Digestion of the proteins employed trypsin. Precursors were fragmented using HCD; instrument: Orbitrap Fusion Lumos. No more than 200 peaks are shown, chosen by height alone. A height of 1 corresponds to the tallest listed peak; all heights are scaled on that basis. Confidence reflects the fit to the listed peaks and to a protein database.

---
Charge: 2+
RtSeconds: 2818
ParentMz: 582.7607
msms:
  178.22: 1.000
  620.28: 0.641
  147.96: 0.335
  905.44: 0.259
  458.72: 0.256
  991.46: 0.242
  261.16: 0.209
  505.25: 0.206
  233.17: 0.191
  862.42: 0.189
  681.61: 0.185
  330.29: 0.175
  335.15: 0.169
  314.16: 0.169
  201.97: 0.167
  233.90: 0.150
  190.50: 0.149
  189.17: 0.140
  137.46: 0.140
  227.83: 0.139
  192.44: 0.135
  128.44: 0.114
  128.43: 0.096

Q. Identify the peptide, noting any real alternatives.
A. (ac)-MEK(gg)DGLC(cam)R, probability 0.99

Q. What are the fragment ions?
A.
mz,ion
335.15,y2
505.25,y4
620.28,y5
862.42,y6
991.46,y7

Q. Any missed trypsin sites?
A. No missed sites.

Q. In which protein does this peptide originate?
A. Cyclin-dependent kinase 6 (CDK6, Q00534), residues 1 to 8.

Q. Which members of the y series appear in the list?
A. y2, y4, y5, y6 and y7.

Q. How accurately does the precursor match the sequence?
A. +0.4 ppm, based on a calculated m/z of 582.7604.